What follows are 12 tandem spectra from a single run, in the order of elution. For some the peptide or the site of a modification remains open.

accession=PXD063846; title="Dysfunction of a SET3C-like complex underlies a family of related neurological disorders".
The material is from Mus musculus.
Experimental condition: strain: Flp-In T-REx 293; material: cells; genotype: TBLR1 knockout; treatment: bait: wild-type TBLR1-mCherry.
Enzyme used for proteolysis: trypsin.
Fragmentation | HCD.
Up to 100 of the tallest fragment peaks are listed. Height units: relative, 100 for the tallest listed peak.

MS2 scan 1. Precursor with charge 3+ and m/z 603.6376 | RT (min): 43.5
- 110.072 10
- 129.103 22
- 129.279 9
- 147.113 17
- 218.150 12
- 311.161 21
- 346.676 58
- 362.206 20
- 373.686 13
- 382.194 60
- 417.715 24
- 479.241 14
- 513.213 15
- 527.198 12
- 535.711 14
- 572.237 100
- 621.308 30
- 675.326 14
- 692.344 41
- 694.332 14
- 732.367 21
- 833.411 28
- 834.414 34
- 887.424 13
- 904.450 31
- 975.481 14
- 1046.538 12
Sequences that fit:
#1 QHAAAAAAAAAATNQQGSAK [very high, 99%]
Assigned peaks: 382.19: b_9(2+); 346.68: b_8(2+); 692.34: b_8; 834.41: b_10; 904.45: y_9; 621.31: b_7; 833.41: y_8; 417.72: b_10(2+); 129.10: y_1-H2O; 311.16: b_7(2+); 732.37: y_7; 362.21: y_4; 147.11: y_1; 479.24: b_5; 675.33: b_8-NH3; 975.48: y_10; 887.42: y_9-NH3; 373.69: b_9-NH3(2+); 1046.54: y_11; 218.15: y_2; 110.07: immonium H

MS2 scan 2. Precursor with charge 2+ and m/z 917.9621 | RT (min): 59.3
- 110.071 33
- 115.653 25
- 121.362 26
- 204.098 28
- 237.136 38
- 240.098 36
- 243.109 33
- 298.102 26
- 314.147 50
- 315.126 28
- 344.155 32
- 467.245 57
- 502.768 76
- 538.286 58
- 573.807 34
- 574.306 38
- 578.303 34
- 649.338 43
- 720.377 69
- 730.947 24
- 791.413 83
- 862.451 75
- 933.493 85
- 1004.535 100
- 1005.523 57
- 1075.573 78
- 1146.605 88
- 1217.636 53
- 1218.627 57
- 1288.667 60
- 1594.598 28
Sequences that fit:
#1 LAQQHAAAAAAAAAATNQQG [very high, 99%]
Assigned peaks: 1004.54: b_11; 1146.61: b_13; 933.49: b_10; 791.41: b_8; 1075.57: b_12; 502.77: b_11(2+); 862.45: b_9; 720.38: b_7; 1288.67: b_15; 538.29: b_12(2+); 467.25: b_10(2+); 1217.64: b_14; 314.15: y_3-H2O; 649.34: b_6; 574.31: b_13(2+) 13C; 578.30: b_5; 573.81: b_13(2+); 243.11: int NQ; 110.07: immonium H; 344.16: int TNQ; 204.10: y_2; 315.13: y_3-NH3

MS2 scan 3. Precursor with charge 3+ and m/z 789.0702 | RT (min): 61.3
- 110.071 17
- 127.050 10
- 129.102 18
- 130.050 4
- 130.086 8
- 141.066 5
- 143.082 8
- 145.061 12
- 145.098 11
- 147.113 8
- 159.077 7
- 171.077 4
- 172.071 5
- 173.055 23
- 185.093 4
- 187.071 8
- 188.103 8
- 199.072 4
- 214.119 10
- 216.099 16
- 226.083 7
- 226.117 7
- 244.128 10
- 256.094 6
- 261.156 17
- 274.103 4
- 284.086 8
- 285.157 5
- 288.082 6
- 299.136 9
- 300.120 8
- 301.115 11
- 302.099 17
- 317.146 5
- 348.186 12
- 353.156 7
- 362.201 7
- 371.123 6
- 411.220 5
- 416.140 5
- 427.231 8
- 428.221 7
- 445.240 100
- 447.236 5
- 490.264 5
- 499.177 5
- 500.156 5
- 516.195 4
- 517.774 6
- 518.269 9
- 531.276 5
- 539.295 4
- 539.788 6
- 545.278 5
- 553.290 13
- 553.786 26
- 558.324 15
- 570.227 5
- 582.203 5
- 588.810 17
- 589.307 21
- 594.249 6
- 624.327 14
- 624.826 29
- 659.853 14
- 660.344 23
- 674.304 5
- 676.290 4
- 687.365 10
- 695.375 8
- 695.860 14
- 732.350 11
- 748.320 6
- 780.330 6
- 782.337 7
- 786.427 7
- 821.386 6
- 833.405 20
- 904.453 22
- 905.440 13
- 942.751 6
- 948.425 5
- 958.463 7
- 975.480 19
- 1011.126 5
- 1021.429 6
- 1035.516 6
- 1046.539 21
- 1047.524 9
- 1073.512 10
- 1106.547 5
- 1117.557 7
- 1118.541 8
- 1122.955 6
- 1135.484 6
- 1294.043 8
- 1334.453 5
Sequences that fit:
#1 DKLAQQ(+0.98)HAAAAAAAAAATNQQGSAK [low, 40%]
#2 DKLAQ(+0.98)QHAAAAAAAAAATNQQGSAK [very low, 25%]
#3 DKLAQQHAAAAAAAAAATNQQGSAK as its M+1 isotope [very low, 20%]
#4 none of these [very low, 15%]
Assigned peaks (top candidate): 624.83: b_13(2+); 553.79: b_11(2+); 660.34: b_14(2+); 904.45: y_9; 589.31: b_12(2+); 1046.54: y_11; 833.41: y_8; 975.48: y_10; 129.10: y_1-H2O; 110.07: immonium H; 216.10: int GSA; 695.86: b_15(2+); 905.44: y_20(2+); 732.35: y_7; 214.12: int AAA; 244.13: b_2; 518.27: b_10(2+); 130.09: y_1-NH3; 147.11: y_1; 1117.56: y_12; 958.46: y_10-NH3; 226.12: b_2-H2O; 362.20: y_4; 1035.52: b_10; 447.24: b_8(2+); 411.22: b_4-NH3; 1106.55: b_11; 490.26: y_5; 545.28: b_11-NH3(2+); 285.16: int AAAA

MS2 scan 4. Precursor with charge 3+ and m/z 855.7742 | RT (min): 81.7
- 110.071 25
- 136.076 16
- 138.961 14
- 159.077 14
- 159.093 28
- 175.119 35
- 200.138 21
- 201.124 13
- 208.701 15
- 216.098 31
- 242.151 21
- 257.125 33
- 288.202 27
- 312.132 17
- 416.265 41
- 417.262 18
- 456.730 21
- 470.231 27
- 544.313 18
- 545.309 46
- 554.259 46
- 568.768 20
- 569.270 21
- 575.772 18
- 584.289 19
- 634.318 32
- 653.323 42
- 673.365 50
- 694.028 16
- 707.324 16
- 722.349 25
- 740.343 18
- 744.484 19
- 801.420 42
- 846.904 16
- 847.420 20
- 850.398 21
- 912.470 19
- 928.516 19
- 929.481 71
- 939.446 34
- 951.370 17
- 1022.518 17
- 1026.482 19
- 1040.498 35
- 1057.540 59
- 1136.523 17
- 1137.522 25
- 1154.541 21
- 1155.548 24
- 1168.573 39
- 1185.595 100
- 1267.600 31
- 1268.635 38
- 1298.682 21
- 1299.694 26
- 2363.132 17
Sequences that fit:
#1 SSHLEVSQASQLLQQQQQQ(+0.98)QLR [low, 60%]
#2 SSHLEVSQASQLLQQQQQ(+0.98)QQLR [very low, 20%]
#3 SSHLEVSQASQLLQQQQQQQ(+0.98)LR [very low, 15%]
Too few site-determining ions to place the modification firmly.
Assigned peaks (top candidate): 1185.60: y_9; 929.48: y_7; 1057.54: y_8; 673.37: y_5; 554.26: b_5; 545.31: y_4; 801.42: y_6; 653.32: b_6; 416.27: y_3; 1168.57: y_9-NH3; 175.12: y_1; 1040.50: y_8-NH3; 939.45: b_9; 257.13: int QQ; 634.32: b_12(2+); 216.10: int SQ; 470.23: b_9(2+); 288.20: y_2; 1299.69: y_10 13C; 110.07: immonium H; 722.35: b_7-H2O; 1137.52: b_11-NH3; 1155.55: b_11 13C; 1298.68: y_10; 1154.54: b_11; 242.15: int QL; 850.40: b_8-H2O; 456.73: y_7-NH3(2+); 569.27: b_11-NH3(2+); 568.77: b_11-H2O(2+); 1026.48: b_10; 912.47: y_7-NH3; 312.13: b_3; 1136.52: b_11-H2O; 159.08: int AS

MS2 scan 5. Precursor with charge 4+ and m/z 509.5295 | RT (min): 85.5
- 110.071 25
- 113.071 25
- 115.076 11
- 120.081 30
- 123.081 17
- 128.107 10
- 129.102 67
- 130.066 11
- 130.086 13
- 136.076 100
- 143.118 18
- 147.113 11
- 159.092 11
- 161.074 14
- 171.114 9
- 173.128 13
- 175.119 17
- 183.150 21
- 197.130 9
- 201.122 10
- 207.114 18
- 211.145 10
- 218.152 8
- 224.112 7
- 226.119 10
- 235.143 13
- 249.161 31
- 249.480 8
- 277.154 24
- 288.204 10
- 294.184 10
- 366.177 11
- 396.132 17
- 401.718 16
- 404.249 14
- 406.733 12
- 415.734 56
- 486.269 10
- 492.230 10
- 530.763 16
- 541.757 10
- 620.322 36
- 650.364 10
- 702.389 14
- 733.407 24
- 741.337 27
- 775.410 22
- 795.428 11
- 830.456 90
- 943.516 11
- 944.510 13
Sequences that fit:
#1 M(+15.99)KPLM(+57.02)GVIYVPLTDKEK [low, 40%]
#2 (+57.02)-M(+15.99)KPLMGVIYVPLTDKEK [very low, 30%]
#3 none of these [very low, 30%]
Too few site-determining ions to place the modification firmly.
Assigned peaks (top candidate): 136.08: immonium Y; 830.46: y_7; 129.10: y_1-H2O; 415.73: y_7(2+); 620.32: y_5; 249.16: int IY-CO; 733.41: y_6; 277.15: int IY; 775.41: y_13(2+); 183.15: int PL-CO; 404.25: y_3; 130.09: y_1-NH3; 406.73: y_7-H2O(2+); 147.11: y_1; 130.07: y_2-NH3(2+); 943.52: b_8; 366.18: b_6(2+); 211.15: int PL; 486.27: b_4

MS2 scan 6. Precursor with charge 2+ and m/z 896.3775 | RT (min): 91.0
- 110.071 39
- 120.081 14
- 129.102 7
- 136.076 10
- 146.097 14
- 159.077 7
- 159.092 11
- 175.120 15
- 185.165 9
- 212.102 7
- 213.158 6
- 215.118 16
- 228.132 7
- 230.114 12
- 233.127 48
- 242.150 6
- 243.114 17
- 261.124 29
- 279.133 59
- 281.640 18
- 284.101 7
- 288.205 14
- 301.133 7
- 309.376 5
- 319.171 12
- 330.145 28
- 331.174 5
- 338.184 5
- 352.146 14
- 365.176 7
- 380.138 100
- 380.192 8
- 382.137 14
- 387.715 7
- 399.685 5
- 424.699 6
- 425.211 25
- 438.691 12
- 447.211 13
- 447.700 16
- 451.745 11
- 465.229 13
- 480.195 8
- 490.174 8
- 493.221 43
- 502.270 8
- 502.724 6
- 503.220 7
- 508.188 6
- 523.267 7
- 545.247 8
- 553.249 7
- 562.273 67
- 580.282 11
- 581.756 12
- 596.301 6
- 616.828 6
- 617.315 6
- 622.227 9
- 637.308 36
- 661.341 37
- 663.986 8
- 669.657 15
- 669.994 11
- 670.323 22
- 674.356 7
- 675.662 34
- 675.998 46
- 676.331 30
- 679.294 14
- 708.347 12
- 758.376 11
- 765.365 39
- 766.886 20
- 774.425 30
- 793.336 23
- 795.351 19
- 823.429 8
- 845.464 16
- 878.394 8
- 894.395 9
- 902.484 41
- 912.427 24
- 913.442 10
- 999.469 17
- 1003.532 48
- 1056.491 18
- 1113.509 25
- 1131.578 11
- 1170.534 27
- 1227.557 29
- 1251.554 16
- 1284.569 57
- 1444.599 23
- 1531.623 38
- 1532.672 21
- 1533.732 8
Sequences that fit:
#1 (+26.02)-FSSC(+57.02)GGGGGSFGAGGGFGSR [moderate, 80%]
#2 none of these [very low, 20%]
Assigned peaks: 562.27: y_6-H2O; 1284.57: y_16; 233.13: a_2; 765.37: y_9; 1531.62: y_18; 637.31: y_7; 1227.56: y_15; 261.12: b_2; 330.15: b_3-H2O; 1170.53: y_14; 1113.51: y_13; 912.43: y_10; 1444.60: y_17; 1056.49: y_12; 999.47: y_11; 243.11: b_2-H2O; 175.12: y_1; 146.10: a_1; 120.08: immonium F; 319.17: y_3; 708.35: y_8; 580.28: y_6; 622.23: b_6; 490.17: b_4-H2O; 480.20: a_4; 523.27: y_5; 508.19: b_4

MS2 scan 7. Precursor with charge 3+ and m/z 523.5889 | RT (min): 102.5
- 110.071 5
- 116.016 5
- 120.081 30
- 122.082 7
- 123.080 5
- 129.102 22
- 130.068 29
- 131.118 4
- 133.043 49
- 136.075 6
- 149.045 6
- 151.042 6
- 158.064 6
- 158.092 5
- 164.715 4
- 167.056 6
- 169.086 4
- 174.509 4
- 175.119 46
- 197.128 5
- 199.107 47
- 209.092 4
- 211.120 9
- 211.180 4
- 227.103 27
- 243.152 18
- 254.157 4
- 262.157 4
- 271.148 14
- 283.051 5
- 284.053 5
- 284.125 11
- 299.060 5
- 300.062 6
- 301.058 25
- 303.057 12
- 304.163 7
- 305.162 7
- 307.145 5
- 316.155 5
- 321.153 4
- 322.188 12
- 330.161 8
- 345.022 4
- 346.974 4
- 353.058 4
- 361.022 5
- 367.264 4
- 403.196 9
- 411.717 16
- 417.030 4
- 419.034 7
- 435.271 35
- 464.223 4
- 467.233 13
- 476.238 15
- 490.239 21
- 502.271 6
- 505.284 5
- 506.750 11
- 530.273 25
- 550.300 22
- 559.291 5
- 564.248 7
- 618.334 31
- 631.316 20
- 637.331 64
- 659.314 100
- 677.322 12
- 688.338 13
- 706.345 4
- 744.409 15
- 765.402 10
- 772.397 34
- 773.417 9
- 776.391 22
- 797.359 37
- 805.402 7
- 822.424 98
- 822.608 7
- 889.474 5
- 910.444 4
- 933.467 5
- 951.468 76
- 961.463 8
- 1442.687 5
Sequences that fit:
#1 (+26.02)-ARFEELC(+57.02)SDLFR [low, 55%]
#2 none of these [low, 45%]
Assigned peaks: 659.31: b_5; 637.33: y_5; 133.04: immonium C(cam); 175.12: y_1; 797.36: y_6; 435.27: y_3; 772.40: b_6; 120.08: immonium F; 530.27: b_4; 550.30: y_4; 631.32: a_5; 322.19: y_2; 330.16: b_5(2+); 305.16: y_2-NH3; 158.09: y_1-NH3; 910.44: y_7; 321.15: b_5-H2O(2+)

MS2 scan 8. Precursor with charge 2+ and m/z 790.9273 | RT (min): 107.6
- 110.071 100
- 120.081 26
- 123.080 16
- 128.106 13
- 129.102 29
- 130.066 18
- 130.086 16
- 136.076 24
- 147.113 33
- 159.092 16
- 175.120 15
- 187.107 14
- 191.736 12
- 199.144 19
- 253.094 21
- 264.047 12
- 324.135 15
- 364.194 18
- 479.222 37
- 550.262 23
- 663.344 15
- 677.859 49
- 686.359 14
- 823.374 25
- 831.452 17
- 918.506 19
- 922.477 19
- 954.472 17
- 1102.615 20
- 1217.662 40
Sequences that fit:
#1 (+26.02)-SLHDALC(+57.02)VLAQTVK [high, 85%]
#2 none of these [very low, 15%]
Assigned peaks: 110.07: immonium H; 677.86: y_12(2+); 1217.66: y_11; 479.22: b_4; 147.11: y_1; 129.10: y_1-H2O; 823.37: b_7; 550.26: b_5; 253.09: int HD; 1102.62: y_10; 199.14: a_2; 918.51: y_8; 364.19: b_3; 130.09: y_1-NH3; 663.34: b_6

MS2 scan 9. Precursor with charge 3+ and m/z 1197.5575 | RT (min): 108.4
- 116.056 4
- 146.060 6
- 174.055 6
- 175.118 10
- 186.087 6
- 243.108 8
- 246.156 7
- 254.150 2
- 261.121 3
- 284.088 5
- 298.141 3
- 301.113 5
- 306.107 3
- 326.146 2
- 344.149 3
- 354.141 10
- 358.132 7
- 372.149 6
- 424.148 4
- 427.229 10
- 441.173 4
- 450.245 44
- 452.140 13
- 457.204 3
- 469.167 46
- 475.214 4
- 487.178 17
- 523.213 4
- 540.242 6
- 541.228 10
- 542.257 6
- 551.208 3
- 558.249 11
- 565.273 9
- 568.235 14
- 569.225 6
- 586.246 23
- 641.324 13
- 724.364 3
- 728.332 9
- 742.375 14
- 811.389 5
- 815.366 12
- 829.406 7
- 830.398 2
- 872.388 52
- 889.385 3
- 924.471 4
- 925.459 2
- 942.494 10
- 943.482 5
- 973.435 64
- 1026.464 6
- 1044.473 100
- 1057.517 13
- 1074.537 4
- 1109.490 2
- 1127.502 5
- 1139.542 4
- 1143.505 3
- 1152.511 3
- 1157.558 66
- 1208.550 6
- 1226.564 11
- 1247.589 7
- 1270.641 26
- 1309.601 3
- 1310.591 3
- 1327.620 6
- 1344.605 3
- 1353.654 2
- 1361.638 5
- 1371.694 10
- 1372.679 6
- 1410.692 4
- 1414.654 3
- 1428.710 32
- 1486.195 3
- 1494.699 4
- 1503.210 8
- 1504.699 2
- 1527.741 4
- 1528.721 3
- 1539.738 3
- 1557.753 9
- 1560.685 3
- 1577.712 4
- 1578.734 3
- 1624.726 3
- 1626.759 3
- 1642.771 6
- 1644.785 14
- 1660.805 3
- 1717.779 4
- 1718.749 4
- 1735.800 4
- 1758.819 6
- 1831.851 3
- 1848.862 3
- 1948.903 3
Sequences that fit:
#1 EGGQDVPSNKDVTSLDW(+3.99)NSEGTLLATGSYDGFAR [high, 90%]
Assigned peaks: 1044.47: y_10; 1157.56: y_11; 973.44: y_9; 872.39: y_8; 469.17: b_5-H2O; 450.25: y_4; 1428.71: y_14; 1270.64: y_12; 586.25: b_6; 487.18: b_5; 568.24: b_6-H2O; 1644.79: y_16; 641.32: int PSNKDV; 815.37: y_7; 558.25: a_6; 1226.56: b_12; 175.12: y_1; 354.14: b_4-H2O; 1371.69: y_13; 427.23: int PSNK; 565.27: y_5; 728.33: y_6; 1557.75: y_15; 1503.21: y_28(2+); 243.11: int GGQ; 358.13: int GGQD; 246.16: y_2; 569.23: b_6-NH3; 542.26: int PSNKD; 1026.46: y_10-H2O; 1327.62: b_13; 186.09: int GQ; 372.15: b_4; 1208.55: b_12-H2O; 1758.82: y_17; 1127.50: b_11; 301.11: int GQD; 1139.54: y_11-H2O; 1494.70: y_28-NH3(2+); 1410.69: y_14-H2O; 1414.65: b_14; 1310.59: b_13-NH3; 1948.90: y_18; 1539.74: y_15-H2O; 306.11: int DW(+3.99); 1504.70: b_29-H2O(2+); 1109.49: b_11-H2O

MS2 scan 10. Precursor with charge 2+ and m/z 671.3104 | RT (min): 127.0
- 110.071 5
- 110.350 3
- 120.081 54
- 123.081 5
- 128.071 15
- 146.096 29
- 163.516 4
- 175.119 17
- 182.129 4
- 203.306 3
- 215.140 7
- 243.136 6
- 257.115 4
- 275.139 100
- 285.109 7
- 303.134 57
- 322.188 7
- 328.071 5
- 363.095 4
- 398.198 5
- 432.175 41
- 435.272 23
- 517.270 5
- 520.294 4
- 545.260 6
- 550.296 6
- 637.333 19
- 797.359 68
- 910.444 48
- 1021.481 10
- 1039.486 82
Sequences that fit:
#1 (+26.02)-FEELC(+57.02)SDLFR [high, 85%]
#2 none of these [very low, 15%]
Assigned peaks: 275.14: a_2; 1039.49: y_8; 797.36: y_6; 303.13: b_2; 120.08: immonium F; 910.44: y_7; 432.18: b_3; 146.10: a_1; 435.27: y_3; 637.33: y_5; 175.12: y_1; 1021.48: y_8-H2O; 322.19: y_2; 215.14: int EL-CO; 243.14: int EL; 550.30: y_4; 545.26: b_4; 363.10: int C(+57.02)SD

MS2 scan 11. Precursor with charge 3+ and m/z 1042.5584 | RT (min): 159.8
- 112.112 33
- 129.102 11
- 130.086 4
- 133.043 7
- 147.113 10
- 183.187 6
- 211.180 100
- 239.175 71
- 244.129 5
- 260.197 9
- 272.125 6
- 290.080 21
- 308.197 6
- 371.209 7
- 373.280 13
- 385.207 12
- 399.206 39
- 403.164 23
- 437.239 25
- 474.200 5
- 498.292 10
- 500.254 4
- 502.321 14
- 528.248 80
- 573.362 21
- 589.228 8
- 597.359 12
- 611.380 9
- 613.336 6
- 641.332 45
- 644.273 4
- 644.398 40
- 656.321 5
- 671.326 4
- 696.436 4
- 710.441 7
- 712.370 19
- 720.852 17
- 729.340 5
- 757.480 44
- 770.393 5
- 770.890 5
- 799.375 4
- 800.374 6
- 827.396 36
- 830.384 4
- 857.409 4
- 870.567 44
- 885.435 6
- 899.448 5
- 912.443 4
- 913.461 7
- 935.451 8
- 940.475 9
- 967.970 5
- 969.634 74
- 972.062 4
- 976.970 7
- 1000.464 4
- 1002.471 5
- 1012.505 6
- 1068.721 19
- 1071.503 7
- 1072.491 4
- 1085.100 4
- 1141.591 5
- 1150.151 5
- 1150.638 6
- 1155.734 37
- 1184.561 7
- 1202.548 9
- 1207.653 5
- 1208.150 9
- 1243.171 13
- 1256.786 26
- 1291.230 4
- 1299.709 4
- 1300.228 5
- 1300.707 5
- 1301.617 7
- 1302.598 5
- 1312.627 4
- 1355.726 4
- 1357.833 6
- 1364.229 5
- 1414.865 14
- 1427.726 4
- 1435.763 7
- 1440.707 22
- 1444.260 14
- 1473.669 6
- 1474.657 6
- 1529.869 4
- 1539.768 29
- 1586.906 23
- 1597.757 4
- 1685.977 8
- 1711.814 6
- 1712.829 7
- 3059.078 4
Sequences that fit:
#1 (+26.02)-VLC(+57.02)ELADLQDKEVGDGTTSVVIIAAELLK [high, 90%]
Assigned peaks: 211.18: a_2; 528.25: b_4; 969.63: y_9; 239.18: b_2; 641.33: b_5; 870.57: y_8; 757.48: y_7; 644.40: y_6; 399.21: b_3; 1155.73: y_11; 827.40: b_7; 1539.77: b_13; 1256.79: y_12; 403.16: int LC(+57.02)E; 1586.91: y_16; 1440.71: b_12; 290.08: int C(+57.02)E; 573.36: y_5; 1068.72: y_10; 712.37: b_6; 720.85: b_12(2+); 1444.26: y_27(2+); 502.32: y_4; 1414.87: y_14; 1243.17: y_24(2+); 373.28: y_3; 385.21: int IAAE; 129.10: y_1-H2O; 147.11: y_1; 940.48: b_8; 260.20: y_2; 1208.15: y_23(2+) 13C; 1685.98: y_17; 935.45: b_17(2+); 976.97: b_18-H2O(2+); 1712.83: b_15 13C; 371.21: a_3; 1435.76: y_27-NH3(2+); 133.04: immonium C(cam); 1357.83: y_13; 613.34: a_5; 1711.81: b_15; 272.13: int VGD; 770.89: b_13(2+) 13C; 244.13: int DK; 1364.23: y_26(2+); 1150.15: y_22(2+); 474.20: int C(+57.02)ELA; 770.39: b_13(2+); 1207.65: y_23(2+); 500.25: a_4; 1355.73: y_26-NH3(2+); 972.06: y_19(2+); 1529.87: y_15; 130.09: y_1-NH3; 1085.10: y_21-NH3(2+); 1299.71: y_25(2+)

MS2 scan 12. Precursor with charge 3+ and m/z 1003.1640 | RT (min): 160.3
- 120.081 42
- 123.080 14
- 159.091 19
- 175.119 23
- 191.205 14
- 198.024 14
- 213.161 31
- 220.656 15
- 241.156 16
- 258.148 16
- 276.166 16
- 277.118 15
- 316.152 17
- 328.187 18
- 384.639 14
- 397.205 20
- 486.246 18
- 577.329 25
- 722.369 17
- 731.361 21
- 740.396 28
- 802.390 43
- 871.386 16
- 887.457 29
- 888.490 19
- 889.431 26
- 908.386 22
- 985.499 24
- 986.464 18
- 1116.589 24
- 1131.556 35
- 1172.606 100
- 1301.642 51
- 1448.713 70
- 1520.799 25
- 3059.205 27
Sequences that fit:
#1 (+26.02)-TLSSSTQASLEIDSLFEGIDFYTSITR [high, 85%]
#2 none of these [very low, 15%]
Assigned peaks: 1172.61: y_10; 1448.71: y_12; 1301.64: y_11; 802.39: b_8; 120.08: immonium F; 1131.56: b_11; 213.16: a_2; 887.46: y_7; 740.40: y_6; 889.43: b_9; 577.33: y_5; 985.50: b_10-NH3; 175.12: y_1; 731.36: b_7; 397.21: b_4-H2O; 328.19: b_3; 316.15: int IDS; 276.17: y_2; 241.16: b_2; 277.12: int FE